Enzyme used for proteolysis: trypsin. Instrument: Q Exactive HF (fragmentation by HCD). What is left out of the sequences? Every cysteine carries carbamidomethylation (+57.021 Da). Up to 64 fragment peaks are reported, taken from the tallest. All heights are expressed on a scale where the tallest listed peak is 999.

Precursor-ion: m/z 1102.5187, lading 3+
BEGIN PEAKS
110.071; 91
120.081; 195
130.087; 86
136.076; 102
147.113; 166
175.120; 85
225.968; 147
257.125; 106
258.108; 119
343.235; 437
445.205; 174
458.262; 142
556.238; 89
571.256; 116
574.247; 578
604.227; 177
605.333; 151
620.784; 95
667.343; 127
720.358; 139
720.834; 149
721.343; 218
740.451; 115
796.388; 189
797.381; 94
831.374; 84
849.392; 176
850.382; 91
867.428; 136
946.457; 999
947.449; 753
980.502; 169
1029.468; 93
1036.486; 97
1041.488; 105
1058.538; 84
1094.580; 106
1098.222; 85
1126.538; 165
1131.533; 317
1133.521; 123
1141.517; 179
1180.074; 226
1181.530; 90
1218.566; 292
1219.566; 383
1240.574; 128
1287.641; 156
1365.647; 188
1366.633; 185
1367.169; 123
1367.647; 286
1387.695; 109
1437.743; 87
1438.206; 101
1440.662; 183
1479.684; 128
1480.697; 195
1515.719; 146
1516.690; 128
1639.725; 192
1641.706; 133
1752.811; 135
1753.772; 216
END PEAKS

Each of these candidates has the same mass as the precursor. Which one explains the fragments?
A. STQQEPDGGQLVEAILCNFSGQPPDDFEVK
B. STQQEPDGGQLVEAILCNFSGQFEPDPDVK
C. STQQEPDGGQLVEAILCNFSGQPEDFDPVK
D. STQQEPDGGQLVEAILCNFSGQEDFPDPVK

C (STQQEPDGGQLVEAILCNFSGQPEDFDPVK). Matches among the b and y ions: 15 for A, 15 for B, 19 for C and 16 for D.

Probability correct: 99%
Fragment annotation: y8 at 946.457, b5 at 574.247, y3 at 343.235, y11 isotope at 1219.566, y10 at 1131.533, y11 at 1218.566, immonium F at 120.081, y13 isotope at 1480.697, y14 at 1639.725, y12 at 1365.647, y25^2+ at 1366.633, b14 at 1440.662, b11 at 1141.517, internal-PEDFD at 604.227, y7 at 849.392, b4 at 445.205, y1 at 147.113, y5 at 605.333, y4 at 458.262, y6 at 720.358, y15 at 1752.811, y13 at 1479.684, b12 at 1240.574, internal-QE at 258.108, internal-QQ at 257.125, b5-H2O at 556.238, y1-NH3 at 130.087, y7-H2O at 831.374